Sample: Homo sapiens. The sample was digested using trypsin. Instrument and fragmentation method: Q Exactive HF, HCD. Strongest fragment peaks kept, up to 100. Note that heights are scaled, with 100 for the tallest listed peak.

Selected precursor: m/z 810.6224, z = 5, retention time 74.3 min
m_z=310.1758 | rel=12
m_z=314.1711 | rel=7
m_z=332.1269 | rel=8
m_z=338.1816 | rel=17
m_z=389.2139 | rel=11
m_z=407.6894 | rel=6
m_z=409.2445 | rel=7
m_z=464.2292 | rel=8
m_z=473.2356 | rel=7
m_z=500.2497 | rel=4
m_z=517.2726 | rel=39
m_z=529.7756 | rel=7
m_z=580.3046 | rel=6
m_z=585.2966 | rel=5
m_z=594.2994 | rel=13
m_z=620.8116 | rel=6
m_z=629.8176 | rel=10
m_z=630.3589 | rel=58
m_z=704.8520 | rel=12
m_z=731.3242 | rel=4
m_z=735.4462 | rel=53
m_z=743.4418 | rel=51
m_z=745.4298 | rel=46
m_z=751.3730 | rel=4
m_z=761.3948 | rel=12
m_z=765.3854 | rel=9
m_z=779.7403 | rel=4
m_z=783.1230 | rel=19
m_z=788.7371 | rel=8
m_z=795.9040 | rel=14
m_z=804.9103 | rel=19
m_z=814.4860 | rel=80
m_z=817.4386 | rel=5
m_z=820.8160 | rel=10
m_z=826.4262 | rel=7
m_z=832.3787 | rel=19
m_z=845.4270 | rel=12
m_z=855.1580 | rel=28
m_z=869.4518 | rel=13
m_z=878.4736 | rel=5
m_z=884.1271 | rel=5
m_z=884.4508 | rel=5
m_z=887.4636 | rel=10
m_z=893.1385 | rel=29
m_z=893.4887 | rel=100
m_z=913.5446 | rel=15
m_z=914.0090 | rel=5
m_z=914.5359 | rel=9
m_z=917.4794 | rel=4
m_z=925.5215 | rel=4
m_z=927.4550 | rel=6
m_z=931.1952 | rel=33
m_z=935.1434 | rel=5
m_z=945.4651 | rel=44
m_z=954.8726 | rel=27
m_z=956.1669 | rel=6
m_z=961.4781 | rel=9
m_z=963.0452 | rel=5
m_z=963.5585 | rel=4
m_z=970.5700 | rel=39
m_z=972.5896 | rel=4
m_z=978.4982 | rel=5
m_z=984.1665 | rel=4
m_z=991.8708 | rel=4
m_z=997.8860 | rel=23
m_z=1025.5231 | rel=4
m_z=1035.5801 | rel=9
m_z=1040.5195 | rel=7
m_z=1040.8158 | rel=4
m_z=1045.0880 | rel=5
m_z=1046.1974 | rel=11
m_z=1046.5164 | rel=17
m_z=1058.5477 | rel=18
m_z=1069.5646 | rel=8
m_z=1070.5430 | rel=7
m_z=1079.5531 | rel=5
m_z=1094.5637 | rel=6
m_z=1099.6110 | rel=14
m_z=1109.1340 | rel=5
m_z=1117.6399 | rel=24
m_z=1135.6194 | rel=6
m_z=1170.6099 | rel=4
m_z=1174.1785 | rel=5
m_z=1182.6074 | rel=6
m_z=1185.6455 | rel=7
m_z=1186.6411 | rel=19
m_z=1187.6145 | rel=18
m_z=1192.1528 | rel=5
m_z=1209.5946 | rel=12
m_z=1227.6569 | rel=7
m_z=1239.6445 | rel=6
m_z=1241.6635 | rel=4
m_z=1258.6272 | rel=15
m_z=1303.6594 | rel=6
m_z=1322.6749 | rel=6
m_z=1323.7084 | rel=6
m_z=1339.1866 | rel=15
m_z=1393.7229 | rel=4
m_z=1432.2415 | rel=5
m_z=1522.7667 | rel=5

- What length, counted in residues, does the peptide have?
  It has 36 residues.

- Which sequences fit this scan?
    SHILEQHPHTLDLSPSEKSNILEAWSEGVALLQDVR [0.99]

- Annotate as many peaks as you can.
  * 314.1711 = int(LEA)
* 338.1816 = b3
* 389.2139 = y3
* 500.2497 = y4-NH3
* 517.2726 = y4
* 580.3046 = b5
* 630.3589 = y5
* 704.8520 = b12++
* 743.4418 = y6
* 761.3948 = b13++
* 788.7371 = b21+++
* 795.9040 = b14-H2O++
* 804.9103 = b14++
* 814.4860 = y7
* 826.4262 = b22+++
* 845.4270 = b7
* 869.4518 = b23+++
* 893.1385 = b24+++
* 913.5446 = y8
* 961.4781 = b17++
* 970.5700 = y9
* 984.1665 = b26+++
* 1025.5231 = b18++
* 1046.1974 = b28+++
* 1079.5531 = b9
* 1099.6110 = y10
* 1182.6074 = b21++
* 1186.6411 = y11
* 1303.6594 = b23++
* 1339.1866 = b24++
* 1432.2415 = b25++

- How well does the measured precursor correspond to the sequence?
  Expected m/z 810.6204; deviation +2.5 ppm.

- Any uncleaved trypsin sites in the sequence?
  The number of missed sites is 1: after K18.